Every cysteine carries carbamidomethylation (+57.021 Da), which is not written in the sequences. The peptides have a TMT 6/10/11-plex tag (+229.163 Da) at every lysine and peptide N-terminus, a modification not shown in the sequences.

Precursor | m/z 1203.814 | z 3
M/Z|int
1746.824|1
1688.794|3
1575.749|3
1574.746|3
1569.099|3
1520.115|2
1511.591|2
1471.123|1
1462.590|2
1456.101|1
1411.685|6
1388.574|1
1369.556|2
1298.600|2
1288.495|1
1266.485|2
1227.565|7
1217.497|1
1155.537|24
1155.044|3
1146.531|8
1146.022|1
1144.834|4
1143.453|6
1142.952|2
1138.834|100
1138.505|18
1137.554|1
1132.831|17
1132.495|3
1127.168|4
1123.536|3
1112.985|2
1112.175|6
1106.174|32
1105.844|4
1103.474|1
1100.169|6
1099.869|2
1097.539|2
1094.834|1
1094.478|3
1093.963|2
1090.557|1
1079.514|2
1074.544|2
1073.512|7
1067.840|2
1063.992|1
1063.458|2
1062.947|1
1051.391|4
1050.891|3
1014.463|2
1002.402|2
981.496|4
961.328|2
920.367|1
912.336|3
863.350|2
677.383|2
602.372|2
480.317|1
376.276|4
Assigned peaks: 1227.57 b9; 1411.69 b11; 1143.45 y17-H3PO4(2+)+i; 981.50 b7; 1051.39 y15-H3PO4(2+)+i; 376.28 y1; 1688.79 b13; 1575.75 b12+i; 1574.75 b12; 912.34 y13-H3PO4(2+); 1050.89 y15-H3PO4(2+); 1142.95 y17-H3PO4(2+); 961.33 y13(2+); 677.38 y3; 1063.46 b17(2+)+i; 1298.60 b10; 1099.87 y15(2+); 480.32 b2; 1062.95 b17(2+); 1288.50 y8-H3PO4; 1103.47 b18-H2O(2+)
Candidate peptides: {"HIGNTNDMDAIYNGPS(+79.97)DVS(+79.97)HGS(+79.97)T(+79.97)WDK": "80%", "anything else": "20%"}
Measured neutral mass: 3608.420 Da

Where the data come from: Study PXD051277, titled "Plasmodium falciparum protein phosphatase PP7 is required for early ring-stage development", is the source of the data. Taxonomy: Plasmodium falciparum 3D7. Recorded for this sample: strain: 3D7 DiCre PP7-HA:loxP; material: schizonts (saponin-lysed parasite pellet); medium: RPMI 1640 with Albumax II in human erythrocytes; extract: SMOAC phosphopeptide enrichment, basic reversed-phase fractionation; tmt channels: vehicle (DMSO) vs rapamycin-induced PP7 disruption, 5 each; fraction: fraction 4. Digest: trypsin. Setup: Orbitrap Eclipse, CID.